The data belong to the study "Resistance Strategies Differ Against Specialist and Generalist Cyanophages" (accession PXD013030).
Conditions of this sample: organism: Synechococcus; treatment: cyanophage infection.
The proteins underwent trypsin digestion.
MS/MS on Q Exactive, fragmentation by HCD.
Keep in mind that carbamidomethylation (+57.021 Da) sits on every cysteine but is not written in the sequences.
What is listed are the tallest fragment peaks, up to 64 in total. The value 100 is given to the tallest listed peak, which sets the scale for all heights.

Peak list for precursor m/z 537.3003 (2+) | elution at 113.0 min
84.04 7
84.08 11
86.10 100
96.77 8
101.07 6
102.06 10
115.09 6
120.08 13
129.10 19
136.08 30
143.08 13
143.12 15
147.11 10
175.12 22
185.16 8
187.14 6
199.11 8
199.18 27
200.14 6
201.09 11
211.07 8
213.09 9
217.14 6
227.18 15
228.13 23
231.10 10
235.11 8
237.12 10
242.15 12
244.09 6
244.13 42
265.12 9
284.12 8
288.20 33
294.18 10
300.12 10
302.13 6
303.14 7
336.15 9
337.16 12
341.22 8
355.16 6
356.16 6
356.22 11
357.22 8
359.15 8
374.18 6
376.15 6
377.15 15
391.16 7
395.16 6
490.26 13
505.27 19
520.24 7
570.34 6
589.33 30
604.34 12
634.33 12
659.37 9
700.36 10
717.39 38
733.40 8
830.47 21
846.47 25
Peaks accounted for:
* 175.12 = y1 +R
* 288.20 = y2 +L
* 490.26 = y4 +SD
* 589.33 = y5 +V
* 717.39 = y6 +Q
* 830.47 = y7 +I
* 244.13 = b3 +SGV
* 357.22 = b4 +I
* 700.36 = y6-NH3
* 284.12 = int(VSD-H2O)
* 302.13 = int(VSD)
* 341.22 = int(VIQ)
* 84.04 = imm. Q-NH3
* 86.10 = imm. L/I
* 101.07 = imm. Q
Proposed peptide: SGVIQVSDLR
Assignment confidence: almost certain, 99%
Runners-up: none
Modifications: none
Precursor mass error: -1.5 ppm
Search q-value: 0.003
Measured neutral mass: 1072.586 Da
Specificity: one end was not made by the enzyme